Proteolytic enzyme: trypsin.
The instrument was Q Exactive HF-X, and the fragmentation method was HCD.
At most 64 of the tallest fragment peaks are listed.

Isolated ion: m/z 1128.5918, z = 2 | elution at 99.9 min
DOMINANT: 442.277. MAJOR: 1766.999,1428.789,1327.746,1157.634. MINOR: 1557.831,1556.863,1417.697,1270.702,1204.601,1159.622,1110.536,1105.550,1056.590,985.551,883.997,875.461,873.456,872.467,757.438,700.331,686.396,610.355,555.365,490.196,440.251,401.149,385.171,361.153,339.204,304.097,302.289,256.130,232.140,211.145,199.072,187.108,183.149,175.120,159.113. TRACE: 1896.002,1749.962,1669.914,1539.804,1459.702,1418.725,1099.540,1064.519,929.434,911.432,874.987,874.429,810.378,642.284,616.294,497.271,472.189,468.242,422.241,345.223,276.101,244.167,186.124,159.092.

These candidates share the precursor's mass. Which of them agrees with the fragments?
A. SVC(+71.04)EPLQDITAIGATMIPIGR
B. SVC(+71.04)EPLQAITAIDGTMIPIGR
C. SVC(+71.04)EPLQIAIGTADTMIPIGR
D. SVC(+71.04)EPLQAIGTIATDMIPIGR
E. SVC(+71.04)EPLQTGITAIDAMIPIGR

Option E, SVC(+71.04)EPLQTGITAIDAMIPIGR. b and y ions that find a matching peak: 16 for A, 16 for B, 16 for C, 16 for D and 25 for E.

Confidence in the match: 0.90
Assigned peaks:
442.277,y4
1428.789,y14
1157.634,y11
1766.999,y17
1327.746,y13
339.204,internal-PLQ
757.438,y7
872.467,y8
1056.590,y10
304.097,internal-C(+71.04)E
555.365,y5
1556.863,y15
187.108,b2
985.551,y9
883.997,y17²⁺
361.153,b3
159.113,a2
175.120,y1
232.140,y2
183.149,internal-PL-CO
1270.702,y12
700.331,b6
610.355,internal-PLQTGI
490.196,b4
686.396,y6
440.251,internal-PLQT
401.149,internal-C(+71.04)EP
211.145,internal-PL
874.987,y17-H2O²⁺
1896.002,y18
929.434,b8
276.101,internal-C(+71.04)E-CO
911.432,b8-H2O
1099.540,b10
472.189,b4-H2O
1749.962,y17-NH3
1539.804,y15-NH3
1669.914,y16
345.223,y3
810.378,b7-H2O
497.271,internal-PLQTG
468.242,internal-EPLQ